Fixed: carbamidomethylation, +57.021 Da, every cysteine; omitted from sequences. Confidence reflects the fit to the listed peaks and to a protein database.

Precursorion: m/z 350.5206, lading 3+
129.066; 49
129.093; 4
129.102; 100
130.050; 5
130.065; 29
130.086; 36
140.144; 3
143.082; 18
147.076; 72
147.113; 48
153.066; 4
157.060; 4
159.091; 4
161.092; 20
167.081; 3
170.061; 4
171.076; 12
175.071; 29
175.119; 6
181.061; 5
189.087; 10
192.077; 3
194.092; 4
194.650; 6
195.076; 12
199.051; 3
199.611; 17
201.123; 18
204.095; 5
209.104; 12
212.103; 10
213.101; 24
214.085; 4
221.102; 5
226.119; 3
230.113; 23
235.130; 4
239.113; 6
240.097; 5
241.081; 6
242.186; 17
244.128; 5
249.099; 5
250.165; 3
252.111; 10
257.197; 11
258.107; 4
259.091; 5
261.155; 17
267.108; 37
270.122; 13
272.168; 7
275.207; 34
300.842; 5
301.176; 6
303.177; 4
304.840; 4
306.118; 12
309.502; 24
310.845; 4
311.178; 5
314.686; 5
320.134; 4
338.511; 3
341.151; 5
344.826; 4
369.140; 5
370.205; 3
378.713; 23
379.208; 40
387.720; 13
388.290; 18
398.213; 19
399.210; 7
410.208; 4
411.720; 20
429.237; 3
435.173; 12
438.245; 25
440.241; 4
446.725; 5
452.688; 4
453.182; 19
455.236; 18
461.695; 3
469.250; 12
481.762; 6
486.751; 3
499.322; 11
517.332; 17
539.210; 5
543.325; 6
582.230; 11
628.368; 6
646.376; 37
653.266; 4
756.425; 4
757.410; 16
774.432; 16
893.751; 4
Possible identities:
- SSTQEEIKK (almost certain)
Chemical formula: C43H76N12O18
Precursor mass error: -0.1 ppm
Explained intensity: 45%
Cleavages seen: 8 of 8
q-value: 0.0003
Source protein: Cofilin-2 (CFL2, Q148F1)
Residues: 23-31
Taxon: Bos taurus
Neutral mass: 1048.540 Da
Residues whose order the peaks leave open: none
Peak labels: 147.11 (y1), 275.21 (y2), 388.29 (y3), 194.65 (y3++), 517.33 (y4), 646.38 (y5), 774.43 (y6), 387.72 (y6++), 438.25 (y7++), 481.76 (y8++), 175.07 (b2), 129.10 (y1-H2O), 130.09 (y1-NH3), 257.20 (y2-H2O), 499.32 (y4-H2O), 250.17 (y4-H2O++), 628.37 (y5-H2O), 314.69 (y5-H2O++), 756.43 (y6-H2O), 757.41 (y6-NH3), 378.71 (y6-H2O++), 379.21 (y6-NH3++), 429.24 (y7-H2O++), 157.06 (b2-H2O), 258.11 (b3-H2O), 147.08 (a2)
Looks chimeric with: HEWEAHNK, charge 3, m/z 350.83; its peaks: 261.16 (y2), 267.11 (b2), 398.21 (y3), 469.25 (y4), 582.23 (b4), 653.27 (b5)

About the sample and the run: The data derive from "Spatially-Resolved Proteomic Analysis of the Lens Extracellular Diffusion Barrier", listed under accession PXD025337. Origin (species): Bos taurus. Recorded for this sample: material: lens cortex (laser capture microdissected). Digest: trypsin. Tandem mass spectra were obtained on Q Exactive Plus by means of HCD fragmentation.